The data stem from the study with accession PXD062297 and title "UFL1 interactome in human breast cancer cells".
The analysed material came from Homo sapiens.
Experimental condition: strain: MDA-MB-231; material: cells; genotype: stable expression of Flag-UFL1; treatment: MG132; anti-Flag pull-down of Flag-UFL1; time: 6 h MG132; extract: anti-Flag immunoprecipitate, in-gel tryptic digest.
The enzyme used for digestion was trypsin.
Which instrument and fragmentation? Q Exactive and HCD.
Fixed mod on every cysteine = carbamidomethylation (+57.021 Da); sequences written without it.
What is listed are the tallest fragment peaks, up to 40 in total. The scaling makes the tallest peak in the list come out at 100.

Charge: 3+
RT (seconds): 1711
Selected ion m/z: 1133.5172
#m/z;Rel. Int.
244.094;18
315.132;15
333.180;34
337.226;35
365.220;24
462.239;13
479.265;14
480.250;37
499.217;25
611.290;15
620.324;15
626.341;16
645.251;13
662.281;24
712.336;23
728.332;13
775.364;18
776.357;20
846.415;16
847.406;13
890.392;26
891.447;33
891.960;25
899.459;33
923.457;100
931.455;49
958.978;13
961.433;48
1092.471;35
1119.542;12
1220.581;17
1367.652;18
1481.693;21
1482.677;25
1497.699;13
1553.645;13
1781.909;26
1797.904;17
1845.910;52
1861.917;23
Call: NPTDAYLDAMM[Oxidation]NEAPGPINFTM[Oxidation]FLTMFGEK
Confidence: 0.90
Alternatives: NPTDAYLDAM[Oxidation]MNEAPGPINFTM[Oxidation]FLTMFGEK, 0.10
Positional isomers that this scan does not fully resolve.
Formula: C150H224N34O48S4
Precursor mass error: +8.3 ppm
Backbone bonds with an ion: 17 of 29
Species: Homo sapiens
Matched peaks under the best match: y_16++ 923.457, y_16 1845.910, b_9 961.433, y_4 480.250, b_10 1092.471, y_3 333.180, y_16-CH4SO 1781.909, b_8 890.392, b_5 499.217, b_6 662.281, int PGPI 365.220, y_6 712.336, y_12 1481.693, int NE 244.094, y_11 1367.652, b_7 775.364, y_10 1220.581, y_14++ 846.415, y_5 611.290, int NEA 315.132, int PGPIN 479.265, b_14 1553.645, b_6-NH3 645.251, y_4-H2O 462.239, y_17++ 958.978, y_9 1119.542